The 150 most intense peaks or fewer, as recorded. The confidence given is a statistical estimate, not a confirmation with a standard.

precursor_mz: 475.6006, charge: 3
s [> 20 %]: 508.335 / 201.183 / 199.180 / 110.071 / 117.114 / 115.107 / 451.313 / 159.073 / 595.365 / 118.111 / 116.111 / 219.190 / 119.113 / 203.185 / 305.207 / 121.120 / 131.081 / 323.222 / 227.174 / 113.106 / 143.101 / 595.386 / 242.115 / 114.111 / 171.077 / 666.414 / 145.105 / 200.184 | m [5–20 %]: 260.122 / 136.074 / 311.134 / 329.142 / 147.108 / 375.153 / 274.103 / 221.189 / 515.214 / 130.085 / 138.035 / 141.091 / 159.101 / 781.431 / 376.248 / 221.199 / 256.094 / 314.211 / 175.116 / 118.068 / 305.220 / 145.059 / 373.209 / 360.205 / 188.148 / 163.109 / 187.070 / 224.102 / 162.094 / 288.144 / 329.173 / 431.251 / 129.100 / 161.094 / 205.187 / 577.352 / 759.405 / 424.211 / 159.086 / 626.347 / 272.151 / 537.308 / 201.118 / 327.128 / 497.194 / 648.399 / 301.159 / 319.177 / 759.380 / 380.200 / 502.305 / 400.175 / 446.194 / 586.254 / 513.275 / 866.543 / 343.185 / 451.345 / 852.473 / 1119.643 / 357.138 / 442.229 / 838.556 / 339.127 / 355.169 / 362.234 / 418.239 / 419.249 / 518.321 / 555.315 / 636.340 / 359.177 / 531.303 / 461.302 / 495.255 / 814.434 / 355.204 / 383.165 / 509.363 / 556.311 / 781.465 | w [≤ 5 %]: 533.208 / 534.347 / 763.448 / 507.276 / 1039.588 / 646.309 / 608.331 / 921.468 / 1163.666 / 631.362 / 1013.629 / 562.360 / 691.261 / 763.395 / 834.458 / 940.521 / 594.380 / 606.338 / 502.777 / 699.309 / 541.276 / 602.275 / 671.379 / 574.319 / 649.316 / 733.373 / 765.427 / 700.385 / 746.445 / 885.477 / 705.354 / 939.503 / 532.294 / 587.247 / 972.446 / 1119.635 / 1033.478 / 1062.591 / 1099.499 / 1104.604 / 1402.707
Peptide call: LISATSADASGK(+304.21) (high, 99%)
PTMs: an iTRAQ 8-plex tag on K12 | Calculated monoisotopic mass: 1423.7825 Da | Intensity explained: 40% | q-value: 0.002 | Order not fixed by the main ion series: A4-T5
Peak annotations:
  508.335 y(2)+
  199.180 a(2)+
  117.114 reporter ion
  115.107 reporter ion
  451.313 y(1)+
  595.365 y(3)+
  118.111 reporter ion
  116.111 reporter ion
  119.113 reporter ion
  121.120 reporter ion
  227.174 b(2)+
  113.106 reporter ion
  114.111 reporter ion
  666.414 y(4)+
  200.184 a(2)+ M+1
  260.122 int(SAT)
  274.103 int(SAD)
  781.431 y(5)+
  256.094 int(SAD-H2O)
  314.211 b(3)+
  373.209 int(ISAT)
  577.352 y(3)-H2O+
  626.347 b(7)-H2O+
  648.399 y(4)-H2O+
  759.380 b(8)+
  852.473 y(6)+
  555.315 b(6)-H2O+
  834.458 y(6)-H2O+
  939.503 y(7)+

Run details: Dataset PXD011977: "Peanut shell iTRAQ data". Species sampled: Arachis hypogaea. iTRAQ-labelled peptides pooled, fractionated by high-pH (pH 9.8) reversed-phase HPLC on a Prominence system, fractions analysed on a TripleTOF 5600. Experimental condition: run type: fraction series; material: shell; extract: high-pH reversed-phase peptide fraction; itraq channels: mixed treatment conditions. The digesting enzyme was trypsin. Data acquired on TripleTOF 5600.